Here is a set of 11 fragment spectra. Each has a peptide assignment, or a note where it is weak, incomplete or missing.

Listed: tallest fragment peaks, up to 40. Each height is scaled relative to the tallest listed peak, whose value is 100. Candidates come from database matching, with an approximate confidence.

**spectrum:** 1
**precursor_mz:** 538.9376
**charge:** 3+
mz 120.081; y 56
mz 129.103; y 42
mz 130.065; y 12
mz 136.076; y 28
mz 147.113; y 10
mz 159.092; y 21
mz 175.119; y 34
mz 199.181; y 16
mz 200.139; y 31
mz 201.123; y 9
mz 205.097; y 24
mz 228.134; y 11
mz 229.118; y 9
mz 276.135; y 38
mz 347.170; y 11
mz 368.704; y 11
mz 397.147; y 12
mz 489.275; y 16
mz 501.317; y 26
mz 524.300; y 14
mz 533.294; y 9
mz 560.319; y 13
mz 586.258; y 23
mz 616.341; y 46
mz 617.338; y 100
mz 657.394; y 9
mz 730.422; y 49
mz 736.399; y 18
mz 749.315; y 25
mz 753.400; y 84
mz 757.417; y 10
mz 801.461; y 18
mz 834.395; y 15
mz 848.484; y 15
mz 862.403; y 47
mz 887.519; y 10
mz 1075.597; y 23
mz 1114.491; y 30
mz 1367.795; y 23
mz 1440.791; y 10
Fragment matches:
ion	m/z
y1 +R	175.119
y4 +VLN	501.317
y5 +D	616.341
y6 +H	753.400
b5	586.258
b6 +Y	749.315
b7 +L	862.403
b9 +HD	1114.491
Imm-Y	136.076
Proposed peptides: {"[+43.0058]-GAREEYLHDVLNR": "uncertain"}

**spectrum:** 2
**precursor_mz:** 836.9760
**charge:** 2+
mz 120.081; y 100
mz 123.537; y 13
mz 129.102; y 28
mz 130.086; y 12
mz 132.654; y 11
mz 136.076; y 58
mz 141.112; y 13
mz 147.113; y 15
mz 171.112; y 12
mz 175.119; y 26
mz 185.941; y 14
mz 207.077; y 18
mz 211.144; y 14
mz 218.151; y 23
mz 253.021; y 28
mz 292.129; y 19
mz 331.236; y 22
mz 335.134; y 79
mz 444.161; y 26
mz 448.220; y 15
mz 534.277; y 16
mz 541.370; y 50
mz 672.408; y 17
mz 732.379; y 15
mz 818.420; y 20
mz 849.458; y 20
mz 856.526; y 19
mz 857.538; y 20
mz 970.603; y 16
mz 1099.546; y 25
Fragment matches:
ion	m/z
y1 +K	147.113
y2 +A	218.151
y3 +L	331.236
y5 +PL	541.370
y6 +M	672.408
y8 +AL	856.526
b1 +[+43.0058]-Y	207.077
b2 +Q	335.134
b3 +L	448.220
y1-18	129.102
y1-17	130.086
PL internal	211.144
Imm-Y	136.076
Proposed peptides: {"[+43.0058]-YQLQQLALMPLLAK": "probable"}
Modifications: carbamylation on the N-terminus; Source protein: Acyl-coenzyme A oxidase (NEMVEDRAFT_v1g86003, A7RLE0)

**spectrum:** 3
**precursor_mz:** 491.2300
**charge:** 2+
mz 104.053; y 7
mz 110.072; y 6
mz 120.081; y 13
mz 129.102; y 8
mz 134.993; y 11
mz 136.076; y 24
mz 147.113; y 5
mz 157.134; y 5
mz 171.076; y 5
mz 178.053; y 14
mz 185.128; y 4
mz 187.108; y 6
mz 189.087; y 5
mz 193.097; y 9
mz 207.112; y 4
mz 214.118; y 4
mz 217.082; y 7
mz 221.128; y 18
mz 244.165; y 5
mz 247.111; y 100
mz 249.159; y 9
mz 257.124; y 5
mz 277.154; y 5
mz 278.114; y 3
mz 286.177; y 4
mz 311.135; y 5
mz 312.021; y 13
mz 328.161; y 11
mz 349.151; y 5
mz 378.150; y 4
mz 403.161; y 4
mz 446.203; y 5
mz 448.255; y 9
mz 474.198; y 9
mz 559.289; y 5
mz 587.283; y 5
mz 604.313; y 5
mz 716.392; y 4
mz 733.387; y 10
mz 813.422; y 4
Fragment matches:
ion	m/z
y2 +PM	247.111
y3 +M	378.150
b2 +IY	277.154
b6	604.313
b6-17	587.283
a2	249.159
AAA internal	214.118
NAA internal	257.124
YN internal	278.114
NAAA internal	328.161
YNA internal	349.151
Imm-M	104.053
Imm-Y	136.076
Proposed peptides: {"IYNAAAMPM": "uncertain"}

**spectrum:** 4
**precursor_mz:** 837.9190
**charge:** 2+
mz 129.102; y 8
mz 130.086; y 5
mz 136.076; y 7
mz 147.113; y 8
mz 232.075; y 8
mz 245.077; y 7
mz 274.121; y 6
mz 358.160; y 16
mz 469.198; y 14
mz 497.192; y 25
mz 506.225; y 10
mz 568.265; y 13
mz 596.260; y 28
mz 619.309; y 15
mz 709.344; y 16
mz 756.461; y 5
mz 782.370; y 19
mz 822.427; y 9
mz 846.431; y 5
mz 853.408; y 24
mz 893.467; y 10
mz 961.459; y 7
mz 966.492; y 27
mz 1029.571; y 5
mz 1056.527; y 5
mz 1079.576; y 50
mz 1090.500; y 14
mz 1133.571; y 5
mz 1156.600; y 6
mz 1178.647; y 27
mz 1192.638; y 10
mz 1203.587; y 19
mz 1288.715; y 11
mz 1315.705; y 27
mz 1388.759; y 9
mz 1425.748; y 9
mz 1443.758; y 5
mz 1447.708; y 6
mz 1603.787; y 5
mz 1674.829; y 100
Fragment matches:
ion	m/z
y1 +K	147.113
y4 +N[-17.0265]FD	506.225
y5 +L	619.309
y6 +Y	782.370
y7 +A	853.408
y8 +L	966.492
y9 +I	1079.576
y10 +V	1178.647
y11 +H	1315.705
y12 +Q	1443.758
y13 +C[+57.0215]	1603.787
b2 +AC[+57.0215]	232.075
b4 +QH	497.192
b5 +V	596.260
b6 +I	709.344
b7 +L	822.427
b8 +A	893.467
b9 +Y	1056.527
y1-18	129.102
y1-17	130.086
y12-18	1425.748
a4	469.198
a5	568.265
prec	1674.829
Imm-Y	136.076
Proposed peptides: {"AC[+57.0215]QHVILAYLN[-17.0265]FDK": "favoured"}

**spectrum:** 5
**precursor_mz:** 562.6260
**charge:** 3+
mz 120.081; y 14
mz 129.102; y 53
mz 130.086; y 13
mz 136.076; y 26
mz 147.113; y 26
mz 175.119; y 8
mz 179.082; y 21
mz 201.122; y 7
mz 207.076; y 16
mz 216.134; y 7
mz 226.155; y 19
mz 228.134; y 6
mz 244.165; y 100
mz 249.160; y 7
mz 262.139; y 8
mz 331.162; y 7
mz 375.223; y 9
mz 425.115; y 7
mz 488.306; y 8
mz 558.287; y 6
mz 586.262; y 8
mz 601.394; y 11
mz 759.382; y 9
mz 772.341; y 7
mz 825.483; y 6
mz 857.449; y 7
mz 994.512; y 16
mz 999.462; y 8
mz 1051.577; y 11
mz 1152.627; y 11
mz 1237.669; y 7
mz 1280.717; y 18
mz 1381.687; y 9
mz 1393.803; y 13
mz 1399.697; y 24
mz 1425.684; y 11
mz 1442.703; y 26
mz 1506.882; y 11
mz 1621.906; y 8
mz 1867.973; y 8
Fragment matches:
ion	m/z
y1 +K	147.113
y2 +P	244.165
y10	1237.669
b1 +[+43.0058]-Y	207.076
b4 +LEH	586.262
b5 +W	772.341
b7 +LN	999.462
b11	1442.703
y1-18	129.102
y1-17	130.086
y2-18	226.155
b11-17	1425.684
a1	179.082
LS internal	201.122
SK internal	216.134
LN internal	228.134
SKD internal	331.162
Imm-Y	136.076
Proposed peptides: {"[+43.0058]-YLEHWLNLSKDPK": "probable"}
Modifications: carbamylation on the N-terminus; Source protein: phosphoenolpyruvate carboxykinase (GTP) (NEMVEDRAFT_v1g166166, A7S416)

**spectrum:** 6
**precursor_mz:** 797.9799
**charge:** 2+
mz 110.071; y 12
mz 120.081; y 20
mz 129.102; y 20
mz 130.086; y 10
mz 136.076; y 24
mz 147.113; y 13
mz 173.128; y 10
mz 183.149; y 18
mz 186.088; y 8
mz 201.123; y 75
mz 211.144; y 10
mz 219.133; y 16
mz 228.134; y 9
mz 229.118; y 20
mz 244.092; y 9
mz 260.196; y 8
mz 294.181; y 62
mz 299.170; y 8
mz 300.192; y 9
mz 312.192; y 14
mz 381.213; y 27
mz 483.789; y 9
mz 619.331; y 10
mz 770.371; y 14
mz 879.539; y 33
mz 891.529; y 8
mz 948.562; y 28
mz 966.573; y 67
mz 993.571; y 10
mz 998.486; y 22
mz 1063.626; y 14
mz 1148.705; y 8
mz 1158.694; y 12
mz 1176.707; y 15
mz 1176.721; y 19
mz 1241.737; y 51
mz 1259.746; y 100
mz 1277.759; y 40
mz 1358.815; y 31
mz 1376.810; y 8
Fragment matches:
ion	m/z
y2 +VT	219.133
b8	879.539
b9 +S	966.573
b9(2+)	483.789
b10 +P	1063.626
b11 +I	1176.707
b12 +T	1277.759
b13 +V	1376.810
y2-18	201.123
y3-18	300.192
b9-18	948.562
b11-18	1158.694
b12-18	1259.746
b13-18	1358.815
a11	1148.705
PI-28 internal	183.149
PI internal	211.144
PIT-18 internal	294.181
PIT internal	312.192
Proposed peptides: {"QTLRPIGISPITVVT": "probable"}
Modifications: none; Source protein: G domain-containing protein (NEMVEDRAFT_v1g218210, A7SVQ4)

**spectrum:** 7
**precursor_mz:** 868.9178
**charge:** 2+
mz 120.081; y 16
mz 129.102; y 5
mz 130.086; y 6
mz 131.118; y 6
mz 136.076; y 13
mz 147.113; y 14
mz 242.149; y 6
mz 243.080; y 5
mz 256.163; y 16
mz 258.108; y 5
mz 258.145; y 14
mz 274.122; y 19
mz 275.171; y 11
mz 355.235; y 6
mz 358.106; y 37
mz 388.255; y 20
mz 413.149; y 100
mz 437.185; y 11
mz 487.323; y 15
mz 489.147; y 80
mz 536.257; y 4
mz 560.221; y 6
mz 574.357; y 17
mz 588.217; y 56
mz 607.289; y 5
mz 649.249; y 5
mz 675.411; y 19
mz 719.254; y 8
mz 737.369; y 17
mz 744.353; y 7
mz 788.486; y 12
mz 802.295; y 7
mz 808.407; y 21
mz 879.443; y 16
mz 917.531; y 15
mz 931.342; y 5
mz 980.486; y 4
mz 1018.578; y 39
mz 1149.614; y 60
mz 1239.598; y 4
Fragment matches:
ion	m/z
y1 +K	147.113
y2 +Q	275.171
y3 +I	388.255
y4 +V	487.323
y5 +S	574.357
y6 +T	675.411
y7 +L	788.486
y8 +E	917.531
y9 +T	1018.578
y10 +M	1149.614
b2 +C[+39.9949]V	243.080
b3 +D	358.106
b4 +M	489.147
b5 +V	588.217
b6 +M	719.254
y1-18	129.102
y1-17	130.086
y2-17	258.145
b7-18	802.295
b8-18	931.342
a5	560.221
IQ internal	242.149
Proposed peptides: {"C[+39.9949]VDMVMTELTSVIQK": "favoured"}

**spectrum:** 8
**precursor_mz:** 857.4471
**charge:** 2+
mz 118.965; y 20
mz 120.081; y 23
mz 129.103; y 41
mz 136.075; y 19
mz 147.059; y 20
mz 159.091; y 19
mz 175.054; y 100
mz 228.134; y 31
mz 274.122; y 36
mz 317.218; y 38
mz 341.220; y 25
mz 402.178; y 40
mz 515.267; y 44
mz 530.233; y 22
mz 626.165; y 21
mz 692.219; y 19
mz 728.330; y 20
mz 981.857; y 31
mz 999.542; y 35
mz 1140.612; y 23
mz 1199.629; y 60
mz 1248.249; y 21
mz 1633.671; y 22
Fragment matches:
ion	m/z
y3 +GLK	317.218
y9	999.542
y11 +AE	1199.629
b1 +[+43.0058]-M	175.054
b2 +V	274.122
b3 +Q	402.178
b4 +L	515.267
y1-18	129.103
a1	147.059
VQ internal	228.134
VQL internal	341.220
Imm-F	120.081
Proposed peptides: {"[+43.0058]-MVQLAESFFTSIGLK": "uncertain"}

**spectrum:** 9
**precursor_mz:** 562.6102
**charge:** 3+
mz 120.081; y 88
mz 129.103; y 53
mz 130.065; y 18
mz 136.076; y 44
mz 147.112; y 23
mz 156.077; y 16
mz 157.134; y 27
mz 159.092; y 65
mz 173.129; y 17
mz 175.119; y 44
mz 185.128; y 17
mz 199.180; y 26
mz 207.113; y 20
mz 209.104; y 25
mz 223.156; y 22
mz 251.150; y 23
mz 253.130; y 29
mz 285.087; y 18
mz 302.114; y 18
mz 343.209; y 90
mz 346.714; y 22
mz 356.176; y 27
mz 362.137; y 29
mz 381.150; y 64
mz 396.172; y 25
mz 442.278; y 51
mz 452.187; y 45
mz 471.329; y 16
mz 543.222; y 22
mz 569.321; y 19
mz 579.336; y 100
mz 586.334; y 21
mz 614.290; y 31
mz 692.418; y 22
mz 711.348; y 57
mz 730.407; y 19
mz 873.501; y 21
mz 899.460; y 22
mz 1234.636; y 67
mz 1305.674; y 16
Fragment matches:
ion	m/z
y1 +R	175.119
y3 +PA	343.209
y4 +V	442.278
y5 +H	579.336
y6 +I	692.418
y6(2+)	346.714
y12	1234.636
y13 +A	1305.674
b3 +[+43.0058]-EAH	381.150
b4 +A	452.187
PGMAAD internal	543.222
Proposed peptides: {"[+43.0058]-EAHAPGMAADIHVPAR": "uncertain"}

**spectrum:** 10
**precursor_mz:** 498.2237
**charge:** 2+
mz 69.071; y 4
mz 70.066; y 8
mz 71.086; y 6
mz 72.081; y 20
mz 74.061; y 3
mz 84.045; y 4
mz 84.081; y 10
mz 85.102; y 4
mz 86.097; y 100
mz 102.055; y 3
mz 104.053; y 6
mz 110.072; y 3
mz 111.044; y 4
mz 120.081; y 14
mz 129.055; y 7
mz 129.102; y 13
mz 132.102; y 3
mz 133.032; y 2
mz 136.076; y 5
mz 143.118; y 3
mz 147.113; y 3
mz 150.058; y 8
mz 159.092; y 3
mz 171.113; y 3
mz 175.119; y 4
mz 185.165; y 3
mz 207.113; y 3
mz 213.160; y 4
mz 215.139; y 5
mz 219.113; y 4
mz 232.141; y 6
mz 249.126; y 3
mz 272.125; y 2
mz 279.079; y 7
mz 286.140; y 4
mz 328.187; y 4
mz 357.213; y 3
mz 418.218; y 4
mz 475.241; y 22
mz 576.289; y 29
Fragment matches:
ion	m/z
y1 +R	175.119
y2 +G	232.141
y3 +W	418.218
y4 +G	475.241
y5 +T	576.289
a2	279.079
IT internal	215.139
Imm-T	74.061
Imm-L/I	86.097
Imm-Y	136.076
Imm-W	159.092
Proposed peptides: {"C[+39.9949]YITGWGR": "favoured"}

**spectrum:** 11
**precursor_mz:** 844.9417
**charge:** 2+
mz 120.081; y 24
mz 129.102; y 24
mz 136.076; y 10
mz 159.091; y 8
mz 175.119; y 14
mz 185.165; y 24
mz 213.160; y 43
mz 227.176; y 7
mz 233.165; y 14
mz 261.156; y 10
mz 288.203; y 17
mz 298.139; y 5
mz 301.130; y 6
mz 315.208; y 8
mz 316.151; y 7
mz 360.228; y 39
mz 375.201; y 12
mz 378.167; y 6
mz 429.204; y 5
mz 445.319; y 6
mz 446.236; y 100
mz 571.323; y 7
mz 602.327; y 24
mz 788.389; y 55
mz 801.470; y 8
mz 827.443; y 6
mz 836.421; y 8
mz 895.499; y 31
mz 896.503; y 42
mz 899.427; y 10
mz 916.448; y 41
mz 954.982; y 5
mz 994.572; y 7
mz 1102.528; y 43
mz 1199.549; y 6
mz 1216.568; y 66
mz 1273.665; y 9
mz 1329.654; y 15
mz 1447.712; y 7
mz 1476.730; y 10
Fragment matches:
ion	m/z
y1 +R	175.119
y2 +I	288.203
y5 +PAD	571.323
y8 +PLN	895.499
y9 +V	994.572
b3 +LSD	316.151
b3-18	298.139
Imm-Y	136.076
y8+i	896.503
Proposed peptides: {"LSDVDYVPLNPADIR as its M+2 isotope": "probable"}
Modifications: none; Source protein: Calcium homeostasis endoplasmic reticulum protein (NEMVEDRAFT_v1g238907, A7RKB9)

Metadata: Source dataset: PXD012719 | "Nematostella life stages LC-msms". Source species: Nematostella vectensis. The enzyme used for digestion was trypsin. The experiment used Q Exactive as its mass spectrometer. Peaks come from MaxQuant's processed lists, in which most multiply charged fragments are given as 1+.